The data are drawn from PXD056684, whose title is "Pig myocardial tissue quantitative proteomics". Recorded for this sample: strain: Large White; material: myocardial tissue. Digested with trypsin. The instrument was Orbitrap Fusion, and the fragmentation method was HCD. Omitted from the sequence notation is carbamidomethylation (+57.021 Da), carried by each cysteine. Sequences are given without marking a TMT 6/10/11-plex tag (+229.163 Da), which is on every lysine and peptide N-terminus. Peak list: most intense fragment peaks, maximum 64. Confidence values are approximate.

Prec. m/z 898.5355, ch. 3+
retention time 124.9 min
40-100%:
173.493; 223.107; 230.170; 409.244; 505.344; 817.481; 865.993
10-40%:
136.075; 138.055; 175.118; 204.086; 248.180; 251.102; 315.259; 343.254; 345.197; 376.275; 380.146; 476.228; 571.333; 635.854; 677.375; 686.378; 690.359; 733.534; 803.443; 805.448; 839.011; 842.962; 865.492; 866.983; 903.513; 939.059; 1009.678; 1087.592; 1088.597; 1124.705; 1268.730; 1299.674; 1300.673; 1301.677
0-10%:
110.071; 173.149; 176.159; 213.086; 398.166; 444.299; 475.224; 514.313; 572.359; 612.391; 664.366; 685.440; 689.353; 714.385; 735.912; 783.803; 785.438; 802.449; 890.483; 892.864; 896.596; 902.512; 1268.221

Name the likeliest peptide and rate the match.
N[Deamidated]KDPLNETVVDLYKK (99%)

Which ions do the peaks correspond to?
imm(Y): 136.08
intact tag: 230.17
b1: 345.20
y1: 376.28
b3^2: 409.24
y4^2: 505.34
b5^2: 514.31
b6^2: 571.33
y6^2: 612.39
b7^2: 635.85
b8-H2O^2: 677.38
b8^2: 686.38
y2: 733.53
b9^2: 735.91
y14^3: 783.80
b3: 817.48
b11^2: 842.96
p-NH3^3: 892.86
y3: 896.60
y12^2: 939.06
y4: 1009.68
y5: 1124.71